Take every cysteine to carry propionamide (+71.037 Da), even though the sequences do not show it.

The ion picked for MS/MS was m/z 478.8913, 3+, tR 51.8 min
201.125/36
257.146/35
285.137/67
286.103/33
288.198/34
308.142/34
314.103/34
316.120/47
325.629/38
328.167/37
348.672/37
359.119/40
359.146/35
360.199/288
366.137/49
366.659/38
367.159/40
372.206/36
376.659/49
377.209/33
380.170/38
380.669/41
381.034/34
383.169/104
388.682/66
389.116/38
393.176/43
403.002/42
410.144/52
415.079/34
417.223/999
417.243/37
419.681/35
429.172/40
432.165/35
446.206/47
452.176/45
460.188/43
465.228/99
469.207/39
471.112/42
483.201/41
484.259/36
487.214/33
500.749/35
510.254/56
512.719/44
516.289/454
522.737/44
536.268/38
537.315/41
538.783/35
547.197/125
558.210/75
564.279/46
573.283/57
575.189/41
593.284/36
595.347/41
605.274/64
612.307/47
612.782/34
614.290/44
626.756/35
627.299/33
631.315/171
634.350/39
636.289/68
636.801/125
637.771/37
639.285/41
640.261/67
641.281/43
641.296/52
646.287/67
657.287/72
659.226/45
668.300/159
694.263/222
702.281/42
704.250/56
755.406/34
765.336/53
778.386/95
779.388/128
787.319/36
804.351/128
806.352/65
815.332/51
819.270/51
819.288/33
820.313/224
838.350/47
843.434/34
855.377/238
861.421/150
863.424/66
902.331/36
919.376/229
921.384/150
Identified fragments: none made
Interpretation: unknown
Precursor neutral mass: 1433.652 Da

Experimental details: In terms of species, the sample is from Homo sapiens. Conditions of this sample: material: cerebral cortex; clinical group: chronic traumatic encephalopathy; extract: sarkosyl-insoluble fraction. The sample was digested using trypsin. Run on timsTOF Pro.